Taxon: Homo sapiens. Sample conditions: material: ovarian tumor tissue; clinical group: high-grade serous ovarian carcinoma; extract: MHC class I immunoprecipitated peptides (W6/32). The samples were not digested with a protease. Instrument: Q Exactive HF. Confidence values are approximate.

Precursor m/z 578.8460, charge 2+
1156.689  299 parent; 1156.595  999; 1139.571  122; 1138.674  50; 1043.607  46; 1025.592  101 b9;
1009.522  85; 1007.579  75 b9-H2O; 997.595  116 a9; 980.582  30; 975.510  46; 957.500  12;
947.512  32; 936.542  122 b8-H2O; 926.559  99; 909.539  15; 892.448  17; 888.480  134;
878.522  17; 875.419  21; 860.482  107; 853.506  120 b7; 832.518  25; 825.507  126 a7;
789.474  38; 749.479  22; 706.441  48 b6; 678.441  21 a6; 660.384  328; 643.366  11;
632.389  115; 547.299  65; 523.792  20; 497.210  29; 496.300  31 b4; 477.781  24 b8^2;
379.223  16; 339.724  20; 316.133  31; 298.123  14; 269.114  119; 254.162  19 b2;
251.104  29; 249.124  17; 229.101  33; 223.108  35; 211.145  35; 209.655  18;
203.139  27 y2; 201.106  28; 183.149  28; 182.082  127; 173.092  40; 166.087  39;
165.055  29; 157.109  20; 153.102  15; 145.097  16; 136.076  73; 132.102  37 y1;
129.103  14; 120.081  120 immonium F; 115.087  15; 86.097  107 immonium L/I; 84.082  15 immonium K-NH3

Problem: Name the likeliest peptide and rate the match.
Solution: RPNKPLFTAL
Chance of being right: 99%
Other possibilities: -
Likely co-fragmented peptide: RQVYLPMSY (2+), giving y1 182.082, y2 269.114, y4 497.210, b4 547.299, b5 660.384, b7 888.480, b8 975.510